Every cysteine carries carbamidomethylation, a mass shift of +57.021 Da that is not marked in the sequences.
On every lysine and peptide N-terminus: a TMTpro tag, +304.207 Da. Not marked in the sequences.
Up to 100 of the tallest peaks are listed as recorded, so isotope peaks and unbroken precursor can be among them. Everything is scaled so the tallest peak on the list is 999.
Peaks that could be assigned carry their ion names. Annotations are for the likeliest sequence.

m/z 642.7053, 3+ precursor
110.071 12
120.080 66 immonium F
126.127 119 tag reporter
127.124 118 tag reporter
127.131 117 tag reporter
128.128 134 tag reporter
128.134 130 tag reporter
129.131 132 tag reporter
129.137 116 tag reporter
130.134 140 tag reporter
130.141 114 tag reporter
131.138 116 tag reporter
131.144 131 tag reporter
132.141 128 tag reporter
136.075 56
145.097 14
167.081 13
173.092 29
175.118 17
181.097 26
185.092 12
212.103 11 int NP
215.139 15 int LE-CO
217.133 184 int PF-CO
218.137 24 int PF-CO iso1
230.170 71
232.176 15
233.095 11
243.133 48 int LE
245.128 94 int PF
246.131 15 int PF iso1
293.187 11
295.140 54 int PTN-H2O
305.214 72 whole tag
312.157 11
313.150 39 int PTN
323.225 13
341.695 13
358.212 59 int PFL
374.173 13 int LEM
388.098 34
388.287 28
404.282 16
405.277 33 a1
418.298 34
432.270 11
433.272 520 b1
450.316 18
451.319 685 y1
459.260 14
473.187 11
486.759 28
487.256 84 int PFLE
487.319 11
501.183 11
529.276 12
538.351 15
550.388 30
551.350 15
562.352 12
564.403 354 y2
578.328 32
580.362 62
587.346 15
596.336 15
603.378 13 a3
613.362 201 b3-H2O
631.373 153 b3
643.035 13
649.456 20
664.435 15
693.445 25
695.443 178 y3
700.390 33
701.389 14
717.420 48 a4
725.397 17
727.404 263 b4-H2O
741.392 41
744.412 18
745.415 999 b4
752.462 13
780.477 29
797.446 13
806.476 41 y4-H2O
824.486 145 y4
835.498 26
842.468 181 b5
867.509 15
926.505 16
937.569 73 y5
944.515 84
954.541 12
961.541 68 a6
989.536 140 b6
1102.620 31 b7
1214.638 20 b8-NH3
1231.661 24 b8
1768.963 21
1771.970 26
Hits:
#1 QPTNPFLEMIK (99%)
Chemical formula: C76[13C]14H146N16[15N]4O23S
Precursor error: -0.0 ppm
Share of listed intensity explained: 84%
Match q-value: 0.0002
Observed mass: 1925.094 Da

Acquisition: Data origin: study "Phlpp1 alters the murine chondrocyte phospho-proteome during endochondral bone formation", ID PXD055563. The sample material stems from Mus musculus. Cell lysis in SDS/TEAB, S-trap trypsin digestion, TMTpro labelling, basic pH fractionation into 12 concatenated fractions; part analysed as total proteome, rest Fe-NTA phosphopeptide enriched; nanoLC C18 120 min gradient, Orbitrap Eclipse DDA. Proteins were digested with trypsin.